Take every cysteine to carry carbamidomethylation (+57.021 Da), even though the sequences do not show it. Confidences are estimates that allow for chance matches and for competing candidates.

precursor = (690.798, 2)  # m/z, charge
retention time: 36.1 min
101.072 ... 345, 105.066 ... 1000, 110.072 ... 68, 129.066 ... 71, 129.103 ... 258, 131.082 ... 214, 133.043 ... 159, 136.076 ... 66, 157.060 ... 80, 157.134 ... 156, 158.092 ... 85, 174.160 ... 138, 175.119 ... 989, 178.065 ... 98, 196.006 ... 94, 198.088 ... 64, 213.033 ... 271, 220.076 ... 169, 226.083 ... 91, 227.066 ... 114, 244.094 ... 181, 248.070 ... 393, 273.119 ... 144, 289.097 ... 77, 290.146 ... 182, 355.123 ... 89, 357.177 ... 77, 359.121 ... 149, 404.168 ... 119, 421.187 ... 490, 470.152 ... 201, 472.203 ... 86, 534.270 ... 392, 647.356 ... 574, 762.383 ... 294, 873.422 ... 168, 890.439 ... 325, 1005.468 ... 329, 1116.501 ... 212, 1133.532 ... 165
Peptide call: SCQDQDLIMDR (prob. 99%)
Calculated mass: 1379.5809 Da
Explained intensity: 65%
Bond coverage: 9 of 10
Species: Drosophila melanogaster
Measured neutral mass: 1379.581 Da
Order taken from the database: S1-C2
Peak labels:
101.07: Q immonium
133.04: C(cam) immonium
158.09: y1-NH3
175.12: y1
220.08: a2
244.09: internal-QD
248.07: b2
273.12: y2-NH3
289.10: internal-CQ
290.15: y2
357.18: internal-QDL
359.12: internal-DQD
421.19: y3
472.20: internal-DQDL
534.27: y4
647.36: y5
762.38: y6
873.42: y7-NH3
890.44: y7
1005.47: y8
1116.50: y9-NH3
1133.53: y9

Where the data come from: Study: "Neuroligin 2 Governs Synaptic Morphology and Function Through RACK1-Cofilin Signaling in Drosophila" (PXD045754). The origin of the sample is Drosophila melanogaster. Sample details: extract: affinity pull-down. The proteins had been digested by trypsin. MS2 spectra: HCD, acquired on Q Exactive.